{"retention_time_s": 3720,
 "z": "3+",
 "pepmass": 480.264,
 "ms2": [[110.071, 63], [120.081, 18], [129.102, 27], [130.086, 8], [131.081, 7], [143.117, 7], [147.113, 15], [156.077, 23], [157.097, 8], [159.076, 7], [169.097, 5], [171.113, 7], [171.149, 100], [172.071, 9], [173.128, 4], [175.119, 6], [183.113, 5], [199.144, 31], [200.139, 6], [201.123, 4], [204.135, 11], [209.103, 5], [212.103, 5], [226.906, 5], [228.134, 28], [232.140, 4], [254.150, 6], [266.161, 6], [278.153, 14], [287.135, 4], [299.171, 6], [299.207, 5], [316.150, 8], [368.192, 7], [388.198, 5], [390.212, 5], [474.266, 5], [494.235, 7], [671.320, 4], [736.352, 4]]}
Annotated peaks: no assignments
Suggested sequence: no reliable match
Measured neutral mass: 1437.770 Da

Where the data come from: Sample source (organism): Rattus norvegicus. Sample conditions: strain: Wistar; material: cerebrospinal fluid extracellular vesicles; extract: size-exclusion EV isolation, RIPA lysis, tryptic digest. The peptides result from digestion with trypsin. Acquisition instrument: Q Exactive HF-X.